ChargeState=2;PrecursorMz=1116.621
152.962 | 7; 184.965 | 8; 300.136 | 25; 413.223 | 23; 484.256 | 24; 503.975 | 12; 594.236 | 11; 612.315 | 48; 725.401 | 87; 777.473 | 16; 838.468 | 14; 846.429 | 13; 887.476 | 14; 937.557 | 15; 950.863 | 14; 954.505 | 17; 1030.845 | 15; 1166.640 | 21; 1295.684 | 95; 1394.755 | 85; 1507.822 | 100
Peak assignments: -
Rank 1: no peptide assigned

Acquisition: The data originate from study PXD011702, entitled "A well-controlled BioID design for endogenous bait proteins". Sample source (organism): Homo sapiens. Sample details: strain: HCT116; material: cells; treatment: doxorubicin and biotin; dose: doxorubicin 1 µM; biotin 50 µM; time: 24 h; medium: McCoy's 5A with dialyzed FBS; extract: streptavidin enrichment of biotinylated proteins. The peptides come from proteins digested with trypsin. Instrument of acquisition: Q Exactive. The peak lists were processed by MaxQuant, which moves fragments of known charge to their 1+ m/z.